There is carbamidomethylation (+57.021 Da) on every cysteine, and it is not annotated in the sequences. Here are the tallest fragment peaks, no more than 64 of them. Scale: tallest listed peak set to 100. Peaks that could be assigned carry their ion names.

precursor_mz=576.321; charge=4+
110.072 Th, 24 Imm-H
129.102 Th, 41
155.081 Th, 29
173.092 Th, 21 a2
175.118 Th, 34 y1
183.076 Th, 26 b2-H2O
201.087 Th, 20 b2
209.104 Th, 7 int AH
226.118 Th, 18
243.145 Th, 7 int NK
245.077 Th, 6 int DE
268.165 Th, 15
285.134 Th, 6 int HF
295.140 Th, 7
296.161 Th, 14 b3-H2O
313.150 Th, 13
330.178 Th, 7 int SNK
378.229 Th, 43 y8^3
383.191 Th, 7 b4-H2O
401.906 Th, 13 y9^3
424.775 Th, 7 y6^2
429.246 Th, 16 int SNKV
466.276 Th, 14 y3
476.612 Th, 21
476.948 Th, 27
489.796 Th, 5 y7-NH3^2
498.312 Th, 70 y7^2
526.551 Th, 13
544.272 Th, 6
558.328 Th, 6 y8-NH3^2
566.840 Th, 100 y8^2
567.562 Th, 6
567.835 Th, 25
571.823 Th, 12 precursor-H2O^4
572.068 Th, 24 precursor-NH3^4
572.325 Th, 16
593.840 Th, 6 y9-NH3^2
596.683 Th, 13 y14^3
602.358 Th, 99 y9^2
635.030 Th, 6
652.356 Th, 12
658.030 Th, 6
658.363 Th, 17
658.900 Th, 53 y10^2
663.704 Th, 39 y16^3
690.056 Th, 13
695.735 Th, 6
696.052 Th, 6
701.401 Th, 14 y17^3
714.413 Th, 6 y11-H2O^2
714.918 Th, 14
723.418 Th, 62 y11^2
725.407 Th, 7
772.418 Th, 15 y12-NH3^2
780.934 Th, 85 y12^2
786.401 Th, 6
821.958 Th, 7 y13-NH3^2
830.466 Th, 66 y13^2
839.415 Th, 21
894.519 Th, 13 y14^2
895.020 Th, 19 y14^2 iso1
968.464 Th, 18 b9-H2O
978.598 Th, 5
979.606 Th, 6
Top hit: EALSNKVDELAHFLLRKYR
P(correct): 99%
Modifications: none
Chemical formula: C104H168N30O29
Backbone bonds with an ion: 13 of 18
Source protein: Melanoma-associated antigen 4 (MAGEA4, P43358)
Position in protein: 108-126
Protein's organism: Homo sapiens
Measured neutral mass: 2301.255 Da

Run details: Organism: Homo sapiens. enzyme=trypsin. Fragmentation was carried out by HCD.